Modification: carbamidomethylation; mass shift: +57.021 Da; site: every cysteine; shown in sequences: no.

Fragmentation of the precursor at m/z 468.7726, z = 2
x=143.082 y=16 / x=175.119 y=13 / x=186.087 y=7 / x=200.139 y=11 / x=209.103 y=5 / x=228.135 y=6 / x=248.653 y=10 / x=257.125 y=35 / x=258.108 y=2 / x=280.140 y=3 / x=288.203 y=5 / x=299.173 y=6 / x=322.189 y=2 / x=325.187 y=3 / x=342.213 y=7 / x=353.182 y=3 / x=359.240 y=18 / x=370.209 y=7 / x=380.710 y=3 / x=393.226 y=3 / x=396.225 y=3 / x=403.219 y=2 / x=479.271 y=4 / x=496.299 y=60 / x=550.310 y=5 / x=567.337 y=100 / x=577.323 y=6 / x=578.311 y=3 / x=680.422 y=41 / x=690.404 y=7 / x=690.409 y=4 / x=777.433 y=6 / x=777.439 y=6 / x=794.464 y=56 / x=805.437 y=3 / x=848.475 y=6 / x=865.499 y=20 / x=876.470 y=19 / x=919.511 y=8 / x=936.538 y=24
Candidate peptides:
1. AANLAHALR (confidence 99%)
Modified residues: none
Calculated mass: 935.5301 Da
Error: +0.6 ppm
Intensity explained: 88%
Backbone bonds with an ion: 8 of 8
From protein: Elongation factor 1-beta' (LOC113507643, A0A7E5WZM8)
Position in protein: 46-54
Species: Trichoplusia ni
Order not fixed by the main ion series: none
Peak assignments:
x=143.082 y=16 = b2 / x=175.119 y=13 = y1 / x=186.087 y=7 = internal AN / x=200.139 y=11 = internal NL-CO / x=209.103 y=5 = internal AH / x=228.135 y=6 = internal NL / x=248.653 y=10 = y4 2+ / x=257.125 y=35 = b3 / x=258.108 y=2 = ? / x=280.140 y=3 = internal AHA / x=288.203 y=5 = y2 / x=299.173 y=6 = internal ANL / x=322.189 y=2 = internal LAH / x=325.187 y=3 = ? / x=342.213 y=7 = y3-NH3 / x=353.182 y=3 = b4-NH3 / x=359.240 y=18 = y3 / x=370.209 y=7 = b4 / x=380.710 y=3 = ? / x=393.226 y=3 = internal LAHA / x=396.225 y=3 = ? / x=403.219 y=2 = ? / x=479.271 y=4 = y4-NH3 / x=496.299 y=60 = y4 / x=550.310 y=5 = y5-NH3 / x=567.337 y=100 = y5 / x=577.323 y=6 = ? / x=578.311 y=3 = b6 / x=680.422 y=41 = y6 / x=690.404 y=7 = ? / x=690.409 y=4 = ? / x=777.433 y=6 = ? / x=777.439 y=6 = y7-NH3 / x=794.464 y=56 = y7 / x=805.437 y=3 = ? / x=848.475 y=6 = y8-NH3 / x=865.499 y=20 = y8 / x=876.470 y=19 = ? / x=919.511 y=8 = ? / x=936.538 y=24 = precursor

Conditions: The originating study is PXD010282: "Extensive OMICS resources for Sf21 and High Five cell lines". Species listed for the study: Spodoptera frugiperda and Trichoplusia ni. Conditions of this sample: strain: High Five; material: cells; extract: tryptic peptides, high pH reversed-phase prefractionated; method: MaxQuant Andromeda peak list, HCD FTMS. Cleaved with trypsin. The peak lists were processed by MaxQuant, which moves fragments of known charge to their 1+ m/z.